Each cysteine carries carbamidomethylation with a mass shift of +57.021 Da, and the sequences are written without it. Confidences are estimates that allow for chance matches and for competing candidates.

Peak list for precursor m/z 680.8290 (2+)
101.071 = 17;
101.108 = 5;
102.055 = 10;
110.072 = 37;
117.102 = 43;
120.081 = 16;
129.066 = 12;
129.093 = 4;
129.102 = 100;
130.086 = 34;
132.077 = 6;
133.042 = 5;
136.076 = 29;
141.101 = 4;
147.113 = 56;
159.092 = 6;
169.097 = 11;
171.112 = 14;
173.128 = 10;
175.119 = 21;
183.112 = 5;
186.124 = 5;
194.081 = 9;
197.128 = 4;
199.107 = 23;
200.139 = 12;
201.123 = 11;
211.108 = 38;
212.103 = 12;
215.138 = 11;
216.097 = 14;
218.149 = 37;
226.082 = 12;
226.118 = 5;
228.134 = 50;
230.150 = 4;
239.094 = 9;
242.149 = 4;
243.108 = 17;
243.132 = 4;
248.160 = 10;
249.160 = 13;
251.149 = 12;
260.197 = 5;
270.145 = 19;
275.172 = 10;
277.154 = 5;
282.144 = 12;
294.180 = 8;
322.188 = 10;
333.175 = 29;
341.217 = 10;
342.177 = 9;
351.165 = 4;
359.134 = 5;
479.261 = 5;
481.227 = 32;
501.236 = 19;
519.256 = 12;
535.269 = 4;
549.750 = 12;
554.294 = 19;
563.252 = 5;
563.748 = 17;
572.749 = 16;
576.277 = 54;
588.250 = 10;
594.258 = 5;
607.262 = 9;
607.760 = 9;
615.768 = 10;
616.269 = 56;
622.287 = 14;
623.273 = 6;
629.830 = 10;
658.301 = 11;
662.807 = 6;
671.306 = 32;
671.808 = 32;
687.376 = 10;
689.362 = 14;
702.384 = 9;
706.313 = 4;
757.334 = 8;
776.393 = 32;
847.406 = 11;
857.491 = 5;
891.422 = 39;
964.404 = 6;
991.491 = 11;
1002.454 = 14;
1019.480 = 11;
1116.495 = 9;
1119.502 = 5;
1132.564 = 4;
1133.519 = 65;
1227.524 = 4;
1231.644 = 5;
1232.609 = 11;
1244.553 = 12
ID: VQNQDSLGWDAK (99%)
Molecular formula: C58H89N17O21
Calculated mass: 1359.6419 Da
Share of listed intensity explained: 43%
Backbone bonds with an ion: 10 of 11
Source protein: Iron-sulfur clusters transporter ABCB7, mitochondrial (Abcb7, Q61102)
Position in protein: 712-723
Taxon: Mus musculus
Neutral mass: 1359.643 Da
Peak identities: 101.071 (imm. Q) | 101.108 (imm. K) | 129.102 (y1-H2O) | 130.086 (y1-NH3) | 147.113 (y1) | 159.092 (imm. W) | 200.139 (a2) | 201.123 (y2-NH3) | 211.108 (b2-NH3) | 218.149 (y2) | 228.134 (b2) | 333.175 (y3) | 342.177 (b3) | 359.134 (internal GWD) | 519.256 (y4) | 576.277 (y5) | 622.287 (y11-H2O²⁺) | 689.362 (y6) | 776.393 (y7) | 891.422 (y8) | 1002.454 (y9-NH3) | 1019.480 (y9) | 1116.495 (y10-NH3) | 1133.519 (y10) | 1244.553 (y11-NH3)

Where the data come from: Sampled organism(s): Mus musculus. Conditions of this sample: material: whole brain; genotype: microglia-specific Grb2 knockout (Cx3cr1-Cre Grb2 fl/fl); health: hydrocephalus. Digestion protease: trypsin. MS instrument: Q Exactive Plus | fragmentation: HCD.